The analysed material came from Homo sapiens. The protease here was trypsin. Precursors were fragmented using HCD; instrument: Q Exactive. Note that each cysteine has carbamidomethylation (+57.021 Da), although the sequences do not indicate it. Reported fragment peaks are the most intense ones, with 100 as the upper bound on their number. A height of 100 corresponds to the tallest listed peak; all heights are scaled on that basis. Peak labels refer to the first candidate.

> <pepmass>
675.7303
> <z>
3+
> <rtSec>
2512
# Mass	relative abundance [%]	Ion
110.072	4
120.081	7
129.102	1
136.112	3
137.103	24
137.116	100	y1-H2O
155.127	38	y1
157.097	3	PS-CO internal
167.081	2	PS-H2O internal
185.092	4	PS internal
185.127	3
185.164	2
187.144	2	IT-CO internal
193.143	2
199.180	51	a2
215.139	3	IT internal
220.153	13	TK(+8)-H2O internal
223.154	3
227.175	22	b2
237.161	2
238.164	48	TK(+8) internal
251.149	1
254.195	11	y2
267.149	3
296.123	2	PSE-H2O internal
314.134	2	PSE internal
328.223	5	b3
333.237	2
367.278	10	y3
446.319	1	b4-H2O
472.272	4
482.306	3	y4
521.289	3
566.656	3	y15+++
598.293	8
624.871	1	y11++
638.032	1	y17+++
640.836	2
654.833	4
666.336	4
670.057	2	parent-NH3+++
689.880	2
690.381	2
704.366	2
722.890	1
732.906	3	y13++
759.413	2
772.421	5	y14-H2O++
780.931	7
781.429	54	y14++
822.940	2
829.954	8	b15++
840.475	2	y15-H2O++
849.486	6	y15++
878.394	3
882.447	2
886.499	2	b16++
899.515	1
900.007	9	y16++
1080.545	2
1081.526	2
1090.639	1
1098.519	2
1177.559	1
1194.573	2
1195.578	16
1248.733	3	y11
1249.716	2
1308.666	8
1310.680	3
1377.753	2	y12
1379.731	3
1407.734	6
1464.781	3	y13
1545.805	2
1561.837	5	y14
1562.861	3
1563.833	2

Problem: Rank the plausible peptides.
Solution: LITK(+8)PSEGTTLR(+10)VEDLVK(+8) (near certain)